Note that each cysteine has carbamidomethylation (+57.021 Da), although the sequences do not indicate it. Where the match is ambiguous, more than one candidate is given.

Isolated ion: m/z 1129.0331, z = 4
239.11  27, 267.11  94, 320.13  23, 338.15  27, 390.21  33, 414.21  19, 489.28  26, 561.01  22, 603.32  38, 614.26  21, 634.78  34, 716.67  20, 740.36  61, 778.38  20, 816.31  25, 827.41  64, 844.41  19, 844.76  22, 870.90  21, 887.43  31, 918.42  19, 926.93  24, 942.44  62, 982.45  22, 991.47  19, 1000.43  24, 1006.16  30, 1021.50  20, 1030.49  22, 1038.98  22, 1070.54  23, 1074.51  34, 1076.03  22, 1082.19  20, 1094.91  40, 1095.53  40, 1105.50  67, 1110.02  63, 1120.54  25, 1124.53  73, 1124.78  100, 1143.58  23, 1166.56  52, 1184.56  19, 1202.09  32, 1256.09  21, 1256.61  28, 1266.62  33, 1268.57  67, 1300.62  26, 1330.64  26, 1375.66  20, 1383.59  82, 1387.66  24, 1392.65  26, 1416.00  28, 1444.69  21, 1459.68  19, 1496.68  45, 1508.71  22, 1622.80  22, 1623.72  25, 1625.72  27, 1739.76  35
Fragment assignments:
y3+	390.21
y4+	489.28
y5+	603.32
y7+	827.41
y7++	414.21
y8+	942.44
y9+	1105.50
y10+	1268.57
y10++	634.78
y11+	1383.59
y12+	1496.68
y13+	1625.72
y14+	1739.76
y15++	926.93
y37+++	1416.00
b2+	267.11
b3+	338.15
b5+	614.26
b7+	816.31
b9+	1000.43
b16++	918.42
b17++	982.45
b18++	1038.98
b19++	1074.51
b19+++	716.67
b20++	1110.02
b20+++	740.36
b21++	1166.56
b22++	1202.09
b23+++	844.41
b24++	1330.64
b24+++	887.43
b27++	1508.71
b27+++	1006.16
b29+++	1082.19
y22-NH3++	1266.62
y25-NH3++	1444.69
b3-H2O+	320.13
a2+	239.11
precursor-NH3++++	1124.53
precursor-NH3++++ 13C	1124.78
Likeliest peptide: HEAFESDLAAHQDRVEQIAAIAQELNELDYYDSHNVNTR at M+1 (prob. 90%)
Cleavages seen: 25 of 38; Organism: Homo sapiens; Neutral mass: 4512.103 Da (M+1 peak)

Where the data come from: Material from Homo sapiens was analysed. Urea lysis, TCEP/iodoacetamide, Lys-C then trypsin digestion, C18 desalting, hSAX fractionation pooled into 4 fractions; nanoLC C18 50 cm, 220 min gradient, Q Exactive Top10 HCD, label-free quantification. Recorded for this sample: strain: NB4; material: cells; medium: RPMI-1640; method: label-free nanoLC-MS/MS, Q Exactive, Top10 HCD. Protease used: trypsin. Fragmentation was carried out by HCD.